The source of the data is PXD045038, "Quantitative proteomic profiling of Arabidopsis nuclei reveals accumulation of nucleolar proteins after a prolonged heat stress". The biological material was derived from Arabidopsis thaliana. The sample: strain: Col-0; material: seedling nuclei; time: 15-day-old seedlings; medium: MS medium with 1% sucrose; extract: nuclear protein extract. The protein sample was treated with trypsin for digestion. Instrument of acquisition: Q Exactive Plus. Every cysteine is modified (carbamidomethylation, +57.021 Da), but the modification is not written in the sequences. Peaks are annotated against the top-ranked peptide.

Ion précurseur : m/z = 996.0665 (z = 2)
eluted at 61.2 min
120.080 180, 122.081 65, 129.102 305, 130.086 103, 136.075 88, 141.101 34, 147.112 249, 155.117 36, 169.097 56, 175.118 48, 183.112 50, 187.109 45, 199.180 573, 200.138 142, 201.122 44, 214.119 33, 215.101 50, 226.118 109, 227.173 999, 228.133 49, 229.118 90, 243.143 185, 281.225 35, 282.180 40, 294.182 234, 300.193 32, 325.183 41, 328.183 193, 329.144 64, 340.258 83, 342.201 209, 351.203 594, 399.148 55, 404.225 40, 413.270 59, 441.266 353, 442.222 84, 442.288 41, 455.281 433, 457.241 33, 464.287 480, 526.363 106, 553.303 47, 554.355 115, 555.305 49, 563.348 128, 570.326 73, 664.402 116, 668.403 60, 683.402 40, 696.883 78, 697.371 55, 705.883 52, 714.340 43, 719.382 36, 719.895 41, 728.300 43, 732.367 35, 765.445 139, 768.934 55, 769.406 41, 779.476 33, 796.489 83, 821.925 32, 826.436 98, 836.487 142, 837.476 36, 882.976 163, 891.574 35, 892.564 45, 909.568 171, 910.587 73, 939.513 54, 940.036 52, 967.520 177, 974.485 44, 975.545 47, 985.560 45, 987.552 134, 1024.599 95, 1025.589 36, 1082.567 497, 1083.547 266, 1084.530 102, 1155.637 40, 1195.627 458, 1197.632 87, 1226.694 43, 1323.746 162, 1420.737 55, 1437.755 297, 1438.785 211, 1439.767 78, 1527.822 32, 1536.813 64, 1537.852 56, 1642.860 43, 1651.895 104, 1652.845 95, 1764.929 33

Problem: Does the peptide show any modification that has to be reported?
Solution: No.

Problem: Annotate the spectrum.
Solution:
227.173 b2
351.203 y3
199.180 a2
1082.567 y10
464.287 y4
1195.627 y11
455.281 b4
441.266 internal-LIDV
129.102 y1-H2O
1437.755 y13
147.112 y1
294.182 y2
342.201 internal-LID
328.183 internal-IDV
243.143 internal-NK
120.080 imm(F)
967.520 y9
909.568 b8
882.976 y16++
1323.746 y12
836.487 y8
765.445 y7
987.552 p-NH3++
563.348 y5
664.402 y6
554.355 b5
1651.895 y15
130.086 y1-NH3
826.436 y15++
1024.599 b9
229.118 internal-ID
796.489 b7
340.258 b3
1536.813 y14
329.144 internal-DVN
668.403 b6
768.934 y14++
1420.737 y13-NH3
939.513 y17++
705.883 b13-H2O++
215.101 internal-DV
183.112 internal-TV-H2O
892.564 b8-NH3
187.109 internal-DV-CO
201.122 internal-TV
1226.694 b11
1155.637 b10
719.382 y13++
891.574 b8-H2O
779.476 b7-NH3
214.119 internal-VN
1764.929 y16
457.241 internal-DVNK
1527.822 b14

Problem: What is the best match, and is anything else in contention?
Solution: ILIDVNKIDMATTVLGFK (confidence 0.99)

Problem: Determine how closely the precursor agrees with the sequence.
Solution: Calculated m/z 996.0659 implies an error of +0.6 ppm.

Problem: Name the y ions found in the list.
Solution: y1, y2, y3, y4, y5, y6, y7, y8, y9, y10, y11, y12, y13, y14, y15, y16 and y17.